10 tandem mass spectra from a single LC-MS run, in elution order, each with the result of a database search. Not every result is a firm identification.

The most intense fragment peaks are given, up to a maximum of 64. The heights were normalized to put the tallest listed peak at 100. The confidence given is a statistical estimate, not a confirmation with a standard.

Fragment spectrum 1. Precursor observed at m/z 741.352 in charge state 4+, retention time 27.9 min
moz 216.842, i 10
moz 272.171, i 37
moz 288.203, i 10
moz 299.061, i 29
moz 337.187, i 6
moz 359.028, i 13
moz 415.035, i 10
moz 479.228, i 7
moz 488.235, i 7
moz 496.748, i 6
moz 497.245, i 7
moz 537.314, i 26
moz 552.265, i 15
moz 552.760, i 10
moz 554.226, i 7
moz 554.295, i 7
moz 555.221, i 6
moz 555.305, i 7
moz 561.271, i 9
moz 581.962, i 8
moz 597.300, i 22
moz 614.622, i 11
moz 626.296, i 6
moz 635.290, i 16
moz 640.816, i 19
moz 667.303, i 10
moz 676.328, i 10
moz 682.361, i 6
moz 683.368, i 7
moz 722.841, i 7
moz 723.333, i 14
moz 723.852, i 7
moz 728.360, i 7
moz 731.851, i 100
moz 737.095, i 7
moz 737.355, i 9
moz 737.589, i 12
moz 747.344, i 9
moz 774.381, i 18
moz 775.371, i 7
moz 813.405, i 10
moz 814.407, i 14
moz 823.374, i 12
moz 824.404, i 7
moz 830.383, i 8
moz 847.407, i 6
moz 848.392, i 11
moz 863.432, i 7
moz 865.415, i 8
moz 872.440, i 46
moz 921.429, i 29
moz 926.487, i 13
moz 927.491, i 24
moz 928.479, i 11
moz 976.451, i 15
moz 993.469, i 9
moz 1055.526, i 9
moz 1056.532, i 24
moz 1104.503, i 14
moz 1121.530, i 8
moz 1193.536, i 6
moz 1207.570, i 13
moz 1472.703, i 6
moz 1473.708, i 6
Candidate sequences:
1) QGPVSHSATQQPVTADKQQSHDPVS[Phospho]PR [probable, 90%]
Intensity explained: 41%
Assignments:
  872.440 y16-H3PO4 2+
  272.171 y2
  921.429 y16 2+
  537.314 y5-H3PO4
  774.381 y14-H3PO4 2+
  635.290 y5
  976.451 b10-NH3
  552.265 b11-H2O 2+
  1104.503 b11-NH3
  823.374 y14 2+
  848.392 b9-NH3
  614.622 y16 3+
  552.760 b11-NH3 2+
  993.469 b10
  747.344 b8-NH3
  561.271 b11 2+
  1121.530 b11
  865.415 b9
  723.852 y13-H3PO4 2+
  488.235 b10-H2O 2+
  737.095 p-NH3 4+
  497.245 b10 2+
  1473.708 b15-NH3 iso1
  1472.703 b15-NH3
  847.407 b9-H2O

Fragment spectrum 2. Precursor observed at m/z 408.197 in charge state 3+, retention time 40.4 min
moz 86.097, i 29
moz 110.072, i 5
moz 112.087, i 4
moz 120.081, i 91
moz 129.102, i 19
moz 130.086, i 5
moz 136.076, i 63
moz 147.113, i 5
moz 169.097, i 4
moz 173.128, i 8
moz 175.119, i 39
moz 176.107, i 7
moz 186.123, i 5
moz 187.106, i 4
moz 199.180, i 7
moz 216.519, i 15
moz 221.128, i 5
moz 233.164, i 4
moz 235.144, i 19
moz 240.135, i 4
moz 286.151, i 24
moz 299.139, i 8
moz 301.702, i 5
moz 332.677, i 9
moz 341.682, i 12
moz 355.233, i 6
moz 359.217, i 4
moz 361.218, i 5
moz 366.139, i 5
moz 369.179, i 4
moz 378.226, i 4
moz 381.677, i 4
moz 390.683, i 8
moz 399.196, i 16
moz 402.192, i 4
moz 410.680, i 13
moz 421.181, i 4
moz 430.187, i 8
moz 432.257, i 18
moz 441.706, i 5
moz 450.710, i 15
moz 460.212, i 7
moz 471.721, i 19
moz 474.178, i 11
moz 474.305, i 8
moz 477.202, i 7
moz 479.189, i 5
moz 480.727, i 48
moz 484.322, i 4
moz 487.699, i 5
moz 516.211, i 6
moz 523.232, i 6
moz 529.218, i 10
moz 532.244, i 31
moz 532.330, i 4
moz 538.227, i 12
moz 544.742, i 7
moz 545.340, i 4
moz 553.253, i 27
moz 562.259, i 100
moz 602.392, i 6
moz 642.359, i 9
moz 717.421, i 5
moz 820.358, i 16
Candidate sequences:
1) VYYDLVKER with a calcium ion in place of two protons (+37.947 Da) (unlocalised) [probable, 90%]
Assignments:
  562.259 y8 2+
  136.076 immonium Y
  480.727 y7 2+
  175.119 y1
  86.097 immonium L/I
  553.253 y8-H2O 2+
  286.151 y2-H2O
  235.144 a2
  471.721 y7-H2O 2+
  432.257 y3
  399.196 y6 2+
  390.683 y6-NH3 2+
  460.212 b7 2+
  402.192 p-H2O 3+
  112.087 immonium R-NH3

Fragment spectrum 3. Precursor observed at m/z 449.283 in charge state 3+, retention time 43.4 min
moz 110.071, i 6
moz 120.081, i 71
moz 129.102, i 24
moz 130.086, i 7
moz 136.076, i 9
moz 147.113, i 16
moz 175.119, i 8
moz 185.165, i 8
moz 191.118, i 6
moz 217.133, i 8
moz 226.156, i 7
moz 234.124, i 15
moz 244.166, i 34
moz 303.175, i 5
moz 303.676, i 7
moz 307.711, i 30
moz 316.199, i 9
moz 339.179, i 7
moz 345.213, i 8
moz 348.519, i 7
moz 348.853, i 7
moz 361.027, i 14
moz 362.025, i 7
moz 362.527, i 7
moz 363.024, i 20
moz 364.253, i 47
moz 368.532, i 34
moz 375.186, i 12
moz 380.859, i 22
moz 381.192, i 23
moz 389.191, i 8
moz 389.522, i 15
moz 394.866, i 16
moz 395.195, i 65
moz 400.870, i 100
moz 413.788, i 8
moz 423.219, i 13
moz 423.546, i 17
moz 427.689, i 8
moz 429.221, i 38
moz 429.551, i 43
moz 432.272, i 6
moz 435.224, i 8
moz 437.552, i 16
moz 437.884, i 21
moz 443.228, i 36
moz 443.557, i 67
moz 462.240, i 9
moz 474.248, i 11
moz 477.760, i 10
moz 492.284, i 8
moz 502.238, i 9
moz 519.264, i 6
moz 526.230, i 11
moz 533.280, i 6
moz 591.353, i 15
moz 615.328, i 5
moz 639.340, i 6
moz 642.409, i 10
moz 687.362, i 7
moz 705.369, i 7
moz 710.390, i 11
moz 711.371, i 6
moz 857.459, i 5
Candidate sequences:
1) FRKPLIVFTPK [confident, 98%]
Intensity explained: 18%
Peptide ends: one end was not made by the enzyme
Assignments:
  120.081 immonium F
  244.166 y2
  129.102 y1-H2O
  147.113 y1
  591.353 y5
  642.409 b5
  345.213 y3
  492.284 y4
  130.086 y1-NH3
  226.156 y2-H2O
  432.272 b3

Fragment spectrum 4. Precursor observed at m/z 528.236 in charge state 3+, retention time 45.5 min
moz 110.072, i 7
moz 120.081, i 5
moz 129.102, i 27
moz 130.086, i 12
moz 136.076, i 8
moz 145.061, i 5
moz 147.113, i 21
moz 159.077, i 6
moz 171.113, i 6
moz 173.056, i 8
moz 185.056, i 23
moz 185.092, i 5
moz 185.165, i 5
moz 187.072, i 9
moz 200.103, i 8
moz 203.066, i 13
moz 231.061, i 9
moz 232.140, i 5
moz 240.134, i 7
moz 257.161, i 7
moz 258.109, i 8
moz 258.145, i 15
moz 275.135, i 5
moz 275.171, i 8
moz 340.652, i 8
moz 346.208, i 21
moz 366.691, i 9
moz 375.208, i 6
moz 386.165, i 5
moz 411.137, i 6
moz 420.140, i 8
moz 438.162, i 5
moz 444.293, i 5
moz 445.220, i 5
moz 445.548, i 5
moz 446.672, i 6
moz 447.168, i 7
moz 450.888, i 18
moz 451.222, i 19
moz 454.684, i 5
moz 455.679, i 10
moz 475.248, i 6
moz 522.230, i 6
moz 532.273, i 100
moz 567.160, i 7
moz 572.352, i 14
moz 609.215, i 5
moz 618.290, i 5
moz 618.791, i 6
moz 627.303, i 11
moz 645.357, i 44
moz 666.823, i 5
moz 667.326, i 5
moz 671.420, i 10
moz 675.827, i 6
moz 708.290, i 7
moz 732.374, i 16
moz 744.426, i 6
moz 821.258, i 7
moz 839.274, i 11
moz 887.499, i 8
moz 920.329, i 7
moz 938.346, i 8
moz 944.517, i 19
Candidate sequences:
1) DDPSQSANVLGEAQK plus an aluminium ion in place of three protons (+23.958 Da), site not determined [probable, 90%]
Assignments:
  532.273 y5
  645.357 y6
  129.102 y1-H2O
  147.113 y1
  346.208 y3
  258.145 y2-NH3
  130.086 y1-NH3
  839.274 b8
  938.346 b9
  275.171 y2
  258.109 int(GEA)
  567.160 b5
  257.161 y2-H2O
  920.329 b9-H2O
  821.258 b8-H2O
  475.248 y4
  744.426 y7
  522.230 p-H2O 3+
  386.165 int(GEAQ)

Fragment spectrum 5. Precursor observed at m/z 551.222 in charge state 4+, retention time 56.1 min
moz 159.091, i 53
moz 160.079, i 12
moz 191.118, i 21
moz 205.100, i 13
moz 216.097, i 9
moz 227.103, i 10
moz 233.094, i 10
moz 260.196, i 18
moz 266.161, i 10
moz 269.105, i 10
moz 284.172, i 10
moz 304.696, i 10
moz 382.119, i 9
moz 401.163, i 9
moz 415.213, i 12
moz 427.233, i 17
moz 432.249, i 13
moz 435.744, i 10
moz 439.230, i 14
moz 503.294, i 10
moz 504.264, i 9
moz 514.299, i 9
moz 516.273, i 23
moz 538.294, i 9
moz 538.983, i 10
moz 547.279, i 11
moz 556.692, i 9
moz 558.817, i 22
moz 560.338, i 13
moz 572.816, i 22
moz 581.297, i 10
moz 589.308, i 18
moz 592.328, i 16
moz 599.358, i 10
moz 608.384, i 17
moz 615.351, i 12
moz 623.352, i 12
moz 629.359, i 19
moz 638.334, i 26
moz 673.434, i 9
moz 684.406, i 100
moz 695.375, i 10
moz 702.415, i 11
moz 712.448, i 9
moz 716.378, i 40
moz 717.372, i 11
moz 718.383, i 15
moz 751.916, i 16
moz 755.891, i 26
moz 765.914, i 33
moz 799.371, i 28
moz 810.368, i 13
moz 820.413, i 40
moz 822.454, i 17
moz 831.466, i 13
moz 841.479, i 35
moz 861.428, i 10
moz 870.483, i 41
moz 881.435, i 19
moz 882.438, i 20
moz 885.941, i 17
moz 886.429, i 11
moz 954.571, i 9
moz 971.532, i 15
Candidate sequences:
1) GQYNFDHPDAFDNDLMHK plus a calcium ion in place of two protons (+37.947 Da), site not determined [possible, 40%]
Assignments:
  415.213 y3
  266.161 y2-H2O
  284.172 y2
  556.692 b9 2+

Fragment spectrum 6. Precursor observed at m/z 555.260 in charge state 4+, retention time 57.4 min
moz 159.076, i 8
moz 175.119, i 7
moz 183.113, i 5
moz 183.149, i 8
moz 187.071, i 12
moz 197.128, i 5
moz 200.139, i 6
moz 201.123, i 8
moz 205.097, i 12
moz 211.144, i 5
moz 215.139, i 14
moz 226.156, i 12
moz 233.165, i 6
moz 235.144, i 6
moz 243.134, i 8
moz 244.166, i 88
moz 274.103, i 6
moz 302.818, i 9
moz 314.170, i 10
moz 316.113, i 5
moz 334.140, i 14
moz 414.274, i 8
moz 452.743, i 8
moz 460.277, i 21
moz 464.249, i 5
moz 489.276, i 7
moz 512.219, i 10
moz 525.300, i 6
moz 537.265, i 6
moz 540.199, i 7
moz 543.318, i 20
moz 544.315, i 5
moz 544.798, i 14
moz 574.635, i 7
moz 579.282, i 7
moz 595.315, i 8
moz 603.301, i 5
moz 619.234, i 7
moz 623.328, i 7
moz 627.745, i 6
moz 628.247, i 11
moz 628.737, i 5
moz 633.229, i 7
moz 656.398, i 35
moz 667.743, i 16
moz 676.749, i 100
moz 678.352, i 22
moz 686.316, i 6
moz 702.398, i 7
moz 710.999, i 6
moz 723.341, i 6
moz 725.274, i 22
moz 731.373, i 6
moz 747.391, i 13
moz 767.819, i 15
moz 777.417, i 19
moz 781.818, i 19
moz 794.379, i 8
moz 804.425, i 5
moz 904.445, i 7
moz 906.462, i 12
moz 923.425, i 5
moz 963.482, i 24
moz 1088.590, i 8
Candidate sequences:
1) SGEAKEGEEAGPGDPLLEAVPK with a calcium ion in place of two protons (+37.947 Da); the site is not settled [possible, 40%]
Assignments:
  676.749 b14 2+
  244.166 y2
  656.398 y6
  725.274 b15 2+
  543.318 y5
  781.818 b16 2+
  667.743 b14-H2O 2+
  215.139 int(LE-CO)
  187.071 int(GE)
  226.156 y2-H2O
  314.170 int(LEA)
  243.134 int(LE)
  414.274 y4
  159.076 int(GE-CO)
  183.149 int(PL-CO)
  200.139 int(AK)
  710.999 y21 3+
  274.103 b3
  525.300 y5-H2O
  316.113 int(EGE)
  197.128 int(VP)
  211.144 int(PL)

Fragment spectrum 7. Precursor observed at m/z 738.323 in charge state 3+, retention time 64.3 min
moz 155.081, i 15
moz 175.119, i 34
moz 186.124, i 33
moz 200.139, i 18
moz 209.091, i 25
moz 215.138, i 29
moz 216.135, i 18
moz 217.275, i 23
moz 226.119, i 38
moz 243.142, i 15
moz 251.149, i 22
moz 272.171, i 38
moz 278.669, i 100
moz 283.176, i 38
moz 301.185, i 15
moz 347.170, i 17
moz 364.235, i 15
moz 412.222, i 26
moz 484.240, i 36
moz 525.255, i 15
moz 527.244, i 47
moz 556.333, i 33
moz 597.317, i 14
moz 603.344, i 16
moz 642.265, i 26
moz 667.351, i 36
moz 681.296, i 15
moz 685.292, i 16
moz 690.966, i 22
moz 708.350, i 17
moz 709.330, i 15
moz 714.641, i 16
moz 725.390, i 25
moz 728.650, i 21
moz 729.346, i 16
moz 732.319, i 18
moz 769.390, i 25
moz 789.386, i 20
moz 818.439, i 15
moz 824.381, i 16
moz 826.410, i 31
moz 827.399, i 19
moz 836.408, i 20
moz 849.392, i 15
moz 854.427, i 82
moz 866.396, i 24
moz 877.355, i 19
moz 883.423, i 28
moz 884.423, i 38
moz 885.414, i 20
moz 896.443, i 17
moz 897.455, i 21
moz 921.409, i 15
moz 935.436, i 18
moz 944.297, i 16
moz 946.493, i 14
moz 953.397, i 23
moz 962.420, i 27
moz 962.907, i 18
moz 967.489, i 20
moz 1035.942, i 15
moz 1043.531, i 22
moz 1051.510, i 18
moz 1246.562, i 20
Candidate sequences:
1) AAFGISDSYVDGSSFDPQRR plus a calcium ion in place of two protons (+37.947 Da), site not determined [possible, 40%]
Assignments:
  278.669 y4 2+
  175.119 y1
  556.333 y4
  962.420 y17 2+
  642.265 y11-H2O 2+
  953.397 y17-H2O 2+
  690.966 y18 3+
  877.355 y15 2+
  732.319 p-H2O 3+
  347.170 b4
  714.641 y19 3+
  818.439 y6
  525.255 y9 2+
  1035.942 y18 2+

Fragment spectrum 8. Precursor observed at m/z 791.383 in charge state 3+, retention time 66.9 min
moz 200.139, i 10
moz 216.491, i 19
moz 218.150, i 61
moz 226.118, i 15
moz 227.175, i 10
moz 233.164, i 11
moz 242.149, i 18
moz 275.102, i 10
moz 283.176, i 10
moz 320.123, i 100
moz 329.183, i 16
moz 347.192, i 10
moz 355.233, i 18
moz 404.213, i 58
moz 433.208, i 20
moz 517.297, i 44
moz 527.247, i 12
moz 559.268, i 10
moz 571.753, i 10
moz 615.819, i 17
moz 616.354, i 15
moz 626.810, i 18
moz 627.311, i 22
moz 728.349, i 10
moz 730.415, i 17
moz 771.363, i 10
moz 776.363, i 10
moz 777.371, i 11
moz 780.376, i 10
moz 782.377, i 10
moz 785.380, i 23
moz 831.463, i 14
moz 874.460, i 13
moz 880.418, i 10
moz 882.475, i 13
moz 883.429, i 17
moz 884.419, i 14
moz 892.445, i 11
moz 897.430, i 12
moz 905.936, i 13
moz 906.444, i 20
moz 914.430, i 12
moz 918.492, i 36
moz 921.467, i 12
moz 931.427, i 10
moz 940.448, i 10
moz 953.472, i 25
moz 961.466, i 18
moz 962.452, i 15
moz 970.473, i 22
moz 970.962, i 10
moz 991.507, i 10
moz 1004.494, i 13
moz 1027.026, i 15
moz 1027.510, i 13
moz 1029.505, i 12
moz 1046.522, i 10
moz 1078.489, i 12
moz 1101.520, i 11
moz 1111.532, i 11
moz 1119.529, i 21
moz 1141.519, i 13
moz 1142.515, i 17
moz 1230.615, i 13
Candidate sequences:
1) NGFIQSLKDDPSQSTNVLGEAK + an aluminium ion in place of three protons (+23.958 Da) (site open) [possible, 40%]
Assignments:
  218.150 y2
  404.213 y4
  517.297 y5
  918.492 y9
  785.380 p-H2O 3+
  730.415 y7
  615.819 y12 2+
  1142.515 b10
  329.183 y3-H2O
  962.452 y18-NH3 2+
  831.463 y8
  1027.510 y19 2+
  1230.615 y12
  1029.505 y10-NH3
  571.753 b10 2+
  970.962 y18 2+
  347.192 y3
  200.139 y2-H2O

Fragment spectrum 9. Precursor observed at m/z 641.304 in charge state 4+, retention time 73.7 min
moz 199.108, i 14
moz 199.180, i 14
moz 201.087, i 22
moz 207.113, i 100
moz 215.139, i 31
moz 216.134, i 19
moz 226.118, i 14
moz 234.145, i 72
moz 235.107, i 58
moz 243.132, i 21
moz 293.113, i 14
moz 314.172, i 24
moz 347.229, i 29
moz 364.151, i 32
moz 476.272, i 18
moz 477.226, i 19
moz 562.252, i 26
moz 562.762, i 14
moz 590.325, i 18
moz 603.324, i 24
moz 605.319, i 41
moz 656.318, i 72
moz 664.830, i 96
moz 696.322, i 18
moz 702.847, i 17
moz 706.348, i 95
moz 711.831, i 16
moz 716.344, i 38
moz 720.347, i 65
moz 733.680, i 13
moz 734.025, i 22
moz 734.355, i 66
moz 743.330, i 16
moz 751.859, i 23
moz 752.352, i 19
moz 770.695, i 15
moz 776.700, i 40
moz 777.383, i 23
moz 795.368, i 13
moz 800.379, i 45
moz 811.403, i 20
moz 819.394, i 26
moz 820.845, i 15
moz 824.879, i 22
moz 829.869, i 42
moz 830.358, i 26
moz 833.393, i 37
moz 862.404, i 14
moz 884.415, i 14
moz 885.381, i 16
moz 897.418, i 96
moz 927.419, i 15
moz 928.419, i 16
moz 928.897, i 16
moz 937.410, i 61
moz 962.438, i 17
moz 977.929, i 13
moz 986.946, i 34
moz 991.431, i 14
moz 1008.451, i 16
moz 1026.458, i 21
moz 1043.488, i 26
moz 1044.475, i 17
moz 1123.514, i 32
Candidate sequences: no peptide assigned

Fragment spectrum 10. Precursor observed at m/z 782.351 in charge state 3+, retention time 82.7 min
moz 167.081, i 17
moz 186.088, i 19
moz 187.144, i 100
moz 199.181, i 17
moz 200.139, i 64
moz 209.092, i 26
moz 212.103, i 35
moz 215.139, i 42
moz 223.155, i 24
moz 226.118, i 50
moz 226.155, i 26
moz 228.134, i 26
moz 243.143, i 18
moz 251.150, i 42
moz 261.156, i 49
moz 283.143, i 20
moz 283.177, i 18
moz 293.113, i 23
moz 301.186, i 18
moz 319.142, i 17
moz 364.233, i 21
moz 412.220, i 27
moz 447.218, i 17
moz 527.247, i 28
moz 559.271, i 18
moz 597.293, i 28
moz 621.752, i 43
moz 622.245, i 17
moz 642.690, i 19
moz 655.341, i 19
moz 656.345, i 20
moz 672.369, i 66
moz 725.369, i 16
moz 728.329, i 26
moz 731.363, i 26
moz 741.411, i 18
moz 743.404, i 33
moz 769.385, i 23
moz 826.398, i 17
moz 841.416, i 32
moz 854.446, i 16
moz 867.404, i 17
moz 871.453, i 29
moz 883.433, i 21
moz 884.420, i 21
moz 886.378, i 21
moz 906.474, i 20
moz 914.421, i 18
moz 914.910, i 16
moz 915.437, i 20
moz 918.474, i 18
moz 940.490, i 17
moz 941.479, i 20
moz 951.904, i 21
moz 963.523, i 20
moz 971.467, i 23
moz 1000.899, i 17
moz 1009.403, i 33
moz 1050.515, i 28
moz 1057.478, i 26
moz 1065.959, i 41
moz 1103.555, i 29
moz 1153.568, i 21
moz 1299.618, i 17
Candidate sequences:
1) TIIDMSSANGVDYVIMGMPHR plus a calcium ion in place of two protons (+37.947 Da), site not determined [possible, 40%]
Assignments:
  187.144 a2
  215.139 b2
  1065.959 y19 2+
  1009.403 y18 2+
  841.416 y7
  1103.555 y9
  597.293 y5
  728.329 y6
  886.378 y16 2+
  951.904 y17 2+
  915.437 b9-H2O
  940.490 y8
  1000.899 y18-NH3 2+

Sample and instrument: Material from Mus musculus was analysed. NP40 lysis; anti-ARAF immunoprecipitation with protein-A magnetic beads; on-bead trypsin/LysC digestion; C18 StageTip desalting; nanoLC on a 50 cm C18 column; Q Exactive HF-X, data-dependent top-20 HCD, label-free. The sample: strain: NRAS-mutated mouse melanoma cells; material: cultured melanoma cells; medium: HAM F-12 with 10% fetal bovine serum; extract: anti-ARAF immunoprecipitation, on-bead tryptic digest. The protease here was trypsin. The fragmentation method was HCD, and the measurements were made on Q Exactive HF-X.